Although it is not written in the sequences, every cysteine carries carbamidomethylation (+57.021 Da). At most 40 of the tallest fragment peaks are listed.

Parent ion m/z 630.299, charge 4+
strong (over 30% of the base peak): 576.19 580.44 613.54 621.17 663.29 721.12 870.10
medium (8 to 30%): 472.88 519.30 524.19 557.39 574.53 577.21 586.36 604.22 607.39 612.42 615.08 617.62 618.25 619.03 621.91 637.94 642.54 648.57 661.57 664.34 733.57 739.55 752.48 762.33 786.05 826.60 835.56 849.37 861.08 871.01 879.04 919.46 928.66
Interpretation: FEERPDAVDNTPAQVSVSGESGAR (confidence 90%)
Elemental formula: C104H164N32O41
Calculated monoisotopic mass: 2517.1732 Da
Explained intensity: 38%
Bond coverage: 9 of 23
Assignments: 663.29 (y7), 576.19 (y6), 870.10 (b16-18^2), 835.56 (b15^2), 786.05 (b14^2), 637.94 (b11^2), 574.53 (y12^2), 664.34 (y7 13C), 577.21 (y6 13C), 879.04 (b16^2), 849.37 (y9), 928.66 (b17^2), 519.30 (y5), 472.88 (b8^2), 762.33 (y8)

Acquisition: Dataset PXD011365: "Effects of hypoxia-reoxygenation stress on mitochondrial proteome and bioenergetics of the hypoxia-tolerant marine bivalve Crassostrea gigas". Organism of origin: Magallana gigas. Protein digestion was performed with trypsin. Fragment m/z values are accurate only to about 0.5.